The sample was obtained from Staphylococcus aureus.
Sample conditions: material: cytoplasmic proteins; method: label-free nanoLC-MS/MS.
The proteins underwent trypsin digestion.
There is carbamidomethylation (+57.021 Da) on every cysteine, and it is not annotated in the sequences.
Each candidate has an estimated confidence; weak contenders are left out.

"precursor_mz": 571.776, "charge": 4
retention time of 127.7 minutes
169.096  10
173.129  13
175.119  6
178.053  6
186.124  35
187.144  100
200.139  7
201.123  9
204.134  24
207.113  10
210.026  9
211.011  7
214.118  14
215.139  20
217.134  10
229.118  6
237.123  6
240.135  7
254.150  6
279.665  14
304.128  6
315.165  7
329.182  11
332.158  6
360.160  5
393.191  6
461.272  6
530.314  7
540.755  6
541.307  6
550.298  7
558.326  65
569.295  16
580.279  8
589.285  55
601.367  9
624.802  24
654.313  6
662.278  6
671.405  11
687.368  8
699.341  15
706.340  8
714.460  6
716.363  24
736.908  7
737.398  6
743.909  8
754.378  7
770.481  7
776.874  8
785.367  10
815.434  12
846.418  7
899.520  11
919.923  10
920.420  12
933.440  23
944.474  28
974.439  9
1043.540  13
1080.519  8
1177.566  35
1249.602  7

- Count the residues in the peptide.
  The peptide is 21 residues long.

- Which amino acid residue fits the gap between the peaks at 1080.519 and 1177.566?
  Observed difference: 97.047. Matching residue: proline (P). Residue mass: 97.053.

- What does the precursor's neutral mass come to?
  That works out to 2283.075 Da: (m/z − 1.00728) × 4.

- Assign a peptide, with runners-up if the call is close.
  TINVGTEGTYAPFSFHDKDGK (very high, 99%)

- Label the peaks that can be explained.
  [(204.134, "y2"), (699.341, "y6"), (846.418, "y7"), (933.440, "y8"), (1080.519, "y9"), (540.755, "y9^2"), (1177.566, "y10"), (589.285, "y10^2"), (393.191, "y10^3"), (624.802, "y11^2"), (706.340, "y12^2"), (785.367, "y14^2"), (215.139, "b2"), (329.182, "b3"), (186.124, "y2-H2O"), (580.279, "y10-H2O^2"), (919.923, "y17-H2O^2"), (920.420, "y17-NH3^2"), (569.295, "b6-NH3"), (754.378, "b8-H2O"), (187.144, "a2"), (169.096, "int(AP)"), (214.118, "int(NV)"), (332.158, "int(YAP)")]